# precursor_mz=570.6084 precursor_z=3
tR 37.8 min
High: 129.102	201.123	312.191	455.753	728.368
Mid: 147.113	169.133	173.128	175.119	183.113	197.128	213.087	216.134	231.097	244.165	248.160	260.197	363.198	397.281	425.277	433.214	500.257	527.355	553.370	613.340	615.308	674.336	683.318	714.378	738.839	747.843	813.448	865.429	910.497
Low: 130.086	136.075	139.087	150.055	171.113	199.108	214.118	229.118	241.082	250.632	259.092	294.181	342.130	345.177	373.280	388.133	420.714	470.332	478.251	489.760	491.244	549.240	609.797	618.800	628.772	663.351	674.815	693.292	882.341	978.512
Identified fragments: y1 at 175.119, b2-NH3 at 199.108, b2 at 216.134, y4++ at 250.632, b3 at 345.177, y3 at 363.198, int EEQ[+0.9840] at 388.133, y7++ at 433.214, y8++ at 489.760, y4 at 500.257, b9++ at 549.240, y10-H2O++ at 609.797, y5 at 613.340, y10++ at 618.800, y11-NH3++ at 674.815, y11++ at 683.318, y6 at 728.368, y12-H2O++ at 738.839, y12++ at 747.843, y7 at 865.429, y8 at 978.512
Proposed peptide: SKEEQ[+0.9840]ELHDIHSTR
Probability: 95%
PTMs: deamidation on Q5; Chemical formula: C70H112N22O28; Mass error: +1.0 ppm; Intensity explained: 30%; Cleavages seen: 10 of 13; Taxon: Mus musculus

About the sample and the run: The sample derives from Mus musculus. Recorded for this sample: genotype: wild type. Peptides were produced with trypsin as the protease. MS instrument: Q Exactive Plus | fragmentation: HCD.